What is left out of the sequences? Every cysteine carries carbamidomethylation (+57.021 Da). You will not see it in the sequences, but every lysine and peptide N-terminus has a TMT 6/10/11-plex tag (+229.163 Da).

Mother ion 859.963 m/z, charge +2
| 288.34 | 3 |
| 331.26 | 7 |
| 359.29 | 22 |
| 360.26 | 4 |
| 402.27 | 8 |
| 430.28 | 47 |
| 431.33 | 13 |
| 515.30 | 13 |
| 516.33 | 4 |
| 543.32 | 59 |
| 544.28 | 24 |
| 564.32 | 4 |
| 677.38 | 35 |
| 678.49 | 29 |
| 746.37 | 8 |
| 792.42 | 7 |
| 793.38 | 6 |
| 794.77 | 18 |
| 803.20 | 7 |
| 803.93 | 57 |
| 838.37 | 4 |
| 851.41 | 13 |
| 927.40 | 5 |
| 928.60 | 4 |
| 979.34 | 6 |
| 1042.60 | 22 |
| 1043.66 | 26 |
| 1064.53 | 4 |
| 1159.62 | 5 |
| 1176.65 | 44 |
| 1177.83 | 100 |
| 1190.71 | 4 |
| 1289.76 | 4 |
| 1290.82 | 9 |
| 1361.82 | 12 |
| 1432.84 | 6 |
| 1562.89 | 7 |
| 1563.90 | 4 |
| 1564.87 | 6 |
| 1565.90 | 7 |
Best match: EAIPTGEDFIERL
Chance of being right: 99%
Other possibilities: none in contention
Modified residues: only the fixed ones | Monoisotopic mass: 1717.9090 Da | Share of listed intensity explained: 51% | Cleavages seen: 7 of 12 | Protein: Elongation factor 2 (PAPYR_8680, A0ABQ8UCI6) | Organism: Paratrimastix pyriformis | Measured neutral mass: 1717.911 Da
Peak annotations:
- 543.32: b3
- 430.28: b2
- 1176.65: y10
- 677.38: y5
- 544.28: b3 M+1
- 1042.60: b8
- 359.29: b1
- 794.77: b12²⁺
- 515.30: a3
- 431.33: b2 M+1
- 402.27: a2
- 792.42: y6
- 331.26: a1
- 927.40: b7
- 1159.62: y10-NH3
- 1289.76: y11
- 360.26: b1 M+1
- 288.34: y2

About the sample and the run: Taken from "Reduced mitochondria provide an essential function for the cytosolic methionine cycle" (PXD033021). Sample species: Paratrimastix pyriformis. The sample: material: cells; tmt channels: differential centrifugation subcellular fractions (LOPIT). Enzyme used for proteolysis: trypsin. Instrument = Orbitrap Fusion; fragmentation = CID. The fragment scans are low resolution (about ±0.5 m/z).